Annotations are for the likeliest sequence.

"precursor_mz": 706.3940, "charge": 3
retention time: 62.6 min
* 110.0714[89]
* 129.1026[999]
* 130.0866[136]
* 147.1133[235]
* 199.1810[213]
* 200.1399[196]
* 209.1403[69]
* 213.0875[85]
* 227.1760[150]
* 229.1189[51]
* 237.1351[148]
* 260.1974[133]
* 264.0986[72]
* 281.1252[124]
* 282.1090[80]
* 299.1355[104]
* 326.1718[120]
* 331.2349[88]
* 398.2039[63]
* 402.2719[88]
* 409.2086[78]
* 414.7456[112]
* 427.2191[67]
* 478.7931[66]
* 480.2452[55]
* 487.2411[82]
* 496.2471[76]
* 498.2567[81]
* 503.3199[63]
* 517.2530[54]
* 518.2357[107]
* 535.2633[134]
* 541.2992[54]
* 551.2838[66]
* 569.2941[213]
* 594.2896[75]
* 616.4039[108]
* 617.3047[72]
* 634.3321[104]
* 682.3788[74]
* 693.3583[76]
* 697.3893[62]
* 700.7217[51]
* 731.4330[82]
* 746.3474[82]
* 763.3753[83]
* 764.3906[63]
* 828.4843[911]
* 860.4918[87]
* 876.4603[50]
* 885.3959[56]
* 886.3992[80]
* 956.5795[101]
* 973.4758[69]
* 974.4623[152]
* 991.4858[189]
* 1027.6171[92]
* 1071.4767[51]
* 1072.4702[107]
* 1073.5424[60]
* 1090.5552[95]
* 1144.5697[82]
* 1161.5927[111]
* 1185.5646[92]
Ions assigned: y1 at 147.11 | y2 at 260.20 | y3 at 331.23 | y4 at 402.27 | y5 at 503.32 | y6 at 616.40 | y7 at 731.43 | y8 at 828.48 | y8++ at 414.75 | y9 at 956.58 | y9++ at 478.79 | y10 at 1027.62 | y16++ at 860.49 | b2 at 299.14 | b3 at 398.20 | b4 at 535.26 | b5 at 634.33 | b6 at 763.38 | b7 at 876.46 | b8 at 991.49 | b8++ at 496.25 | b9 at 1090.56 | b10 at 1161.59 | y1-H2O at 129.10 | y1-NH3 at 130.09 | b2-H2O at 281.13 | b2-NH3 at 282.11 | b4-H2O at 517.25 | b4-NH3 at 518.24 | b5-NH3 at 617.30 | b6-NH3 at 746.35 | b8-H2O at 973.48 | b8-NH3 at 974.46 | b8-H2O++ at 487.24 | b10-NH3 at 1144.57 | p-NH3+++ at 700.72 | internal-AK at 200.14 | internal-VH-CO at 209.14 | internal-PD at 213.09 | internal-VE at 229.12 | internal-VH at 237.14 | internal-PDL at 326.17 | internal-PDLT at 427.22 | internal-PDLTA at 498.26 | internal-PDLTAA at 569.29 | H immonium at 110.07
Suggested sequence: (+42.01)-QQVHVELDVAKPDLTAALK (very strong, 99%)
PTMs: acetylation on the N-terminus
Calculated monoisotopic mass: 2116.1528 Da
Mass error: +3.5 ppm
Cleavages seen: 17 of 18
Protein: Glial fibrillary acidic protein (GFAP, P14136)
Position in protein: 218-236
Neutral mass: 2116.160 Da
Residues the ladder does not order: Q1-Q2

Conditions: Taxon: Homo sapiens. Experimental condition: clinical group: histologically normal; time: adult; material: spinal cord; extract: SDS-PAGE gel protein fractionation; method: gel fractionation, LTQ Orbitrap Elite; fraction: 16. Digest: trypsin. Precursors were fragmented using HCD.